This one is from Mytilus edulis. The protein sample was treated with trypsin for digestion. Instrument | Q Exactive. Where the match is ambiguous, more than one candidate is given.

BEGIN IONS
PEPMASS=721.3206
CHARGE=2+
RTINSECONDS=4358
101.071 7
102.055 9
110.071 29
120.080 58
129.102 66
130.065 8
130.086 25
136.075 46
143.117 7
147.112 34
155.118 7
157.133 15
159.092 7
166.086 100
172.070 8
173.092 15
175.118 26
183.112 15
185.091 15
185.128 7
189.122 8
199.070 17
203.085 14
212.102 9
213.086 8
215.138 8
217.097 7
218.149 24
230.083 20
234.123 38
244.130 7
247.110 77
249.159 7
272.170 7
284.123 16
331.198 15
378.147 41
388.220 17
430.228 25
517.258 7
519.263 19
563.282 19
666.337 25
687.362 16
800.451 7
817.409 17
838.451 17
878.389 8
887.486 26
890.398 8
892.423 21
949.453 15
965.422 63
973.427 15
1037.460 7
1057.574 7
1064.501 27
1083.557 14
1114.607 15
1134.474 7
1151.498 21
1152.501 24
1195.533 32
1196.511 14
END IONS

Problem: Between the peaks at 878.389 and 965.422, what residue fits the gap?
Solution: Taking the difference yields 87.033, in agreement with serine (S), residue mass 87.032.

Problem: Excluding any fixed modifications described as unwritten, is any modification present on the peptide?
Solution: Modified: yes (oxidation on M2).

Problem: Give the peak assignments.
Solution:
102.06 → imm(E)
129.10 → y(1)-H2O
130.09 → y(1)-NH3
147.11 → y(1)
183.11 → b(2)-CH4SO
218.15 → y(2)
247.11 → b(2)
378.15 → b(3)
563.28 → y(5)
878.39 → y(8)
965.42 → y(9)
1195.53 → y(11)

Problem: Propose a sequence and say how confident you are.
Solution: VM[Oxidation]MVSAEDMDVAK (prob. 99%)

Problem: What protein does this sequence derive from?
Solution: NADH dehydrogenase [ubiquinone] 1 beta subcomplex subunit 7 (MEDL_20828, A0A8S3REY0), residues 388 to 400 (other genes whose proteins hold it: 1).

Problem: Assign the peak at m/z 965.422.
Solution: Ion y(9) is the peak at m/z 965.422: the last 9 residues (SAEDMDVAK), charge 1+.

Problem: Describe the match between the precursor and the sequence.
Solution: The m/z should be 721.3222 in theory, so the error is -2.2 ppm.

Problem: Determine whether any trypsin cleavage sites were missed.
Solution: Zero missed sites.